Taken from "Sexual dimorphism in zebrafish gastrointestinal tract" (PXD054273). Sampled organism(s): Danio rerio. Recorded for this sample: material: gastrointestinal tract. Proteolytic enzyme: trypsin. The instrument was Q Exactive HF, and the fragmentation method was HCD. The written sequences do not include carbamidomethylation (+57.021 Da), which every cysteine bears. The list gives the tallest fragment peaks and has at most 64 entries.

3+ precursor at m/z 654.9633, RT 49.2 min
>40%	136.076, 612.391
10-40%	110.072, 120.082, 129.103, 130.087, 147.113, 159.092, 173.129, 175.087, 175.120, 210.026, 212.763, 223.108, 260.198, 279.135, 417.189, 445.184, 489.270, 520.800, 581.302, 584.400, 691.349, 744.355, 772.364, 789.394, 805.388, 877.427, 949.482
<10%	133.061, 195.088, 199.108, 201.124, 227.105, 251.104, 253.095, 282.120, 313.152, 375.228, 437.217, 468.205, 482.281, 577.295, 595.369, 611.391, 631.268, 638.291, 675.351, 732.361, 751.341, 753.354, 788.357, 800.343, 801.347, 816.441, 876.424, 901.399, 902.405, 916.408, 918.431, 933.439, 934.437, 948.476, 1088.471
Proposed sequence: YSGHWLGDNGANW[Oxidation]NDIK
Match probability: 0.70
Not ruled out: nothing close
Annotation: H immonium = 110.072; y1-H2O+ = 129.103; y1-NH3+ = 130.087; Y immonium = 136.076; y1+ = 147.113; W immonium = 159.092; int(GH) = 195.088; a2+ = 223.108; b2+ = 251.104; y2+ = 260.198; int(SGH) = 282.120; y3+ = 375.228; a4+ = 417.189; b4+ = 445.184; int(SGHW) = 468.205; y4+ = 489.270; b5+ = 631.268; y5+ = 691.349; b6+ = 744.355; y13-NH3++ = 751.341; y6-NH3+ = 788.357; y6+ = 805.388; y7+ = 876.424; b8+ = 916.408; y8+ = 933.439; y8+ M+1 = 934.437